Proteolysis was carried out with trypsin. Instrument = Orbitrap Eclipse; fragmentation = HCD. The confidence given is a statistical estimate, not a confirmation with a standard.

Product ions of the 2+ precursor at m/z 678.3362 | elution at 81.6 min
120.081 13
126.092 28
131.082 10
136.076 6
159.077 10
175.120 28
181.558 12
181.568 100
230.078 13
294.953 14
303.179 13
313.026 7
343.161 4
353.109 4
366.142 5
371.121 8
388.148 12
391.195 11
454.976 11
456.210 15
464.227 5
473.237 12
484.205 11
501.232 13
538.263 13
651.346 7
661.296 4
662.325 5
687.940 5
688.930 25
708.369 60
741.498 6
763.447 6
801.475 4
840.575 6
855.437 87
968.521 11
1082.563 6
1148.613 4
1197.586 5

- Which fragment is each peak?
  y1 +R: 175.120
y3 +TD: 391.195
y4 +F: 538.263
y5 +L: 651.346
y6 +G: 708.369
y7 +F: 855.437
y8 +L: 968.521
y9 +N: 1082.563
y10 +D: 1197.586
b2 +SA: 159.077
b4 +DN: 388.148
b5 +L: 501.232
b4-17: 371.121
b5-17: 484.205
a2: 131.082
a5: 473.237
int. DN: 230.078
int. DNL: 343.161
F immonium: 120.081

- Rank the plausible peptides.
  SADNLFGLFTDR [99%]

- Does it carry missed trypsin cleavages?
  Zero missed sites.

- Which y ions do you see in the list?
  y1, y3, y4, y5, y6, y7, y8, y9 and y10.